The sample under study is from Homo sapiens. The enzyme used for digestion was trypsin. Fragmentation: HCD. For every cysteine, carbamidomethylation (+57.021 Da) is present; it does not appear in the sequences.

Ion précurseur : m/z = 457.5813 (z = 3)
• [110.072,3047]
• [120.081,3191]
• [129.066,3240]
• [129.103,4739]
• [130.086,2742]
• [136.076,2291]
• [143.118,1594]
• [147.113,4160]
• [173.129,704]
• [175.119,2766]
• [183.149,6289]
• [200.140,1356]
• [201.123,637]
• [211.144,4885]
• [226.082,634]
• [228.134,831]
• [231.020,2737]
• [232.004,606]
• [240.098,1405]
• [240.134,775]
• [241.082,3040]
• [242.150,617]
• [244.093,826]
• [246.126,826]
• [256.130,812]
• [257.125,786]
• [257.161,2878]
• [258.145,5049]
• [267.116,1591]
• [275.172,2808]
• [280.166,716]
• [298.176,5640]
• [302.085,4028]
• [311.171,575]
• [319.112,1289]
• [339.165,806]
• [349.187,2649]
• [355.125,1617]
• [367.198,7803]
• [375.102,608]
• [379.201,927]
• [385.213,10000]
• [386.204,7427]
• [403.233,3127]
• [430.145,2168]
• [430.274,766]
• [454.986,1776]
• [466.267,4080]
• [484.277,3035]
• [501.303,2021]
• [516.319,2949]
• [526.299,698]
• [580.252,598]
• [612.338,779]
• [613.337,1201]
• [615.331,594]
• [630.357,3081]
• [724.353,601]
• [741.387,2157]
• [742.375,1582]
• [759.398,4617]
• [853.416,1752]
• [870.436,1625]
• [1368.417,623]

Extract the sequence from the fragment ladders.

The 3+ precursor ion, m/z 457.5813, has neutral mass 1369.722 Da.

y series, read from the C-terminus, starting from water plus a proton (19.018):
y1 147.113: +128.095 = K
y2 275.172: +128.059 = Q
y3 403.233: +128.061 = Q
y4 516.319: +113.086 = L/I
y5 630.357: +114.038 = N
y6 759.398: +129.041 = E
MH+ minus the last y ion: 611.33 = a gap of unknown composition

Reading from the N-terminal end, the b series starts at a proton (1.007):
b2 211.144: +210.137 = possibly L/I + P (order not shown)
b3 298.176: +87.032 = S
b4 385.213: +87.037 = S
b5 484.277: +99.064 = V
b6 612.338: +128.061 = Q
b7 741.387: +129.049 = E

Together the steps give [210.137]SSVQENLQQK, with each open stretch written as its mass. I and L are not distinguished.

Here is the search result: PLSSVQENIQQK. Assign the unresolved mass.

210.137 = PL (calculated 210.137)
Peptide mass: 1369.720 Da (calculated).

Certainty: 99%
Matched peaks:
* 147.113 = y1+
* 275.172 = y2+
* 403.233 = y3+
* 516.319 = y4+
* 630.357 = y5+
* 759.398 = y6+
* 211.144 = b2+
* 298.176 = b3+
* 385.213 = b4+
* 484.277 = b5+
* 612.338 = b6+
* 741.387 = b7+
* 129.103 = y1-H2O+
* 130.086 = y1-NH3+
* 257.161 = y2-H2O+
* 258.145 = y2-NH3+
* 386.204 = y3-NH3+
* 613.337 = y5-NH3+
* 742.375 = y6-NH3+
* 870.436 = y7-NH3+
* 280.166 = b3-H2O+
* 367.198 = b4-H2O+
* 466.267 = b5-H2O+
* 724.353 = b7-NH3+
* 183.149 = a2+
* 173.129 = int. LS-CO
* 200.140 = int. VQ-CO
* 201.123 = int. LS
* 226.082 = int. EN-H2O
* 228.134 = int. VQ
* 242.150 = int. IQ
* 244.093 = int. EN
* 257.125 = int. QQ